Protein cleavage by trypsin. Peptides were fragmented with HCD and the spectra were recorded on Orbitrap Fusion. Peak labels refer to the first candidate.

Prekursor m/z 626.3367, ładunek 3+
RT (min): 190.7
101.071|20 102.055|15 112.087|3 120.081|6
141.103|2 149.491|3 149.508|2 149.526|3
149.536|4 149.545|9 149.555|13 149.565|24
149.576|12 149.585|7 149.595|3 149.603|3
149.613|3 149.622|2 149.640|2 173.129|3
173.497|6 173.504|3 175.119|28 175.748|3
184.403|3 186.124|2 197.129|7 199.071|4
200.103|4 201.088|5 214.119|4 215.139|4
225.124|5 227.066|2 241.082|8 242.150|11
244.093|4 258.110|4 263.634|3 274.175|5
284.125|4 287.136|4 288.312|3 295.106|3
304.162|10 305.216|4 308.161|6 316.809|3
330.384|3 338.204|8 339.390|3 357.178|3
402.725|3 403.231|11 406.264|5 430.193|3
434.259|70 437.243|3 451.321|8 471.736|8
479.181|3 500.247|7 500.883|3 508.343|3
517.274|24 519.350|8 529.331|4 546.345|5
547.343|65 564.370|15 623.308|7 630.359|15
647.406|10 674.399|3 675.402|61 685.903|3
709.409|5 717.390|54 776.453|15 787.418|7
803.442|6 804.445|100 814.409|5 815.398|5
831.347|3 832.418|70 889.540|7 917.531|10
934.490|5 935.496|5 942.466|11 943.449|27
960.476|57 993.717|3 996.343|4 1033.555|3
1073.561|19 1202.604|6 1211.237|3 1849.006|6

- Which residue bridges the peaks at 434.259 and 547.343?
  The peaks are 113.084 apart, matching leucine or isoleucine (L/I) with residue mass 113.084.

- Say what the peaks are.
  175.119 is y_1, 304.162 is y_2, 403.231 is y_3, 517.274 is y_4, 630.359 is y_5, 717.390 is y_6, 832.418 is y_7, 960.476 is y_8, 1073.561 is y_9, 1202.604 is y_10, 434.259 is b_1, 547.343 is b_2, 675.402 is b_3, 804.445 is b_4, 917.531 is b_5, 287.136 is y_2-NH3, 500.247 is y_4-NH3, 814.409 is y_7-H2O, 815.398 is y_7-NH3, 942.466 is y_8-H2O, 943.449 is y_8-NH3, 471.736 is y_8-H2O 2+, 529.331 is b_2-H2O, 787.418 is b_4-NH3, 406.264 is a_1, 519.350 is a_2, 647.406 is a_3, 776.453 is a_4, 186.124 is int NV-CO, 214.119 is int NV, 242.150 is int LQ, 244.093 is int QD, 258.110 is int QE, 357.178 is int LQD, 430.193 is int DSLN, 101.071 is immonium Q, 102.055 is immonium E, 112.087 is immonium R-NH3, 305.216 is intact tag

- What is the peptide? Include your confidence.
  1. (+304.21)-ELQELQDSLNVER (0.99)

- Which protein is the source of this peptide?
  Nucleoprotein TPR (Tpr, F6ZDS4), residues 1308 to 1320.

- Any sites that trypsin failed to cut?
  No missed sites.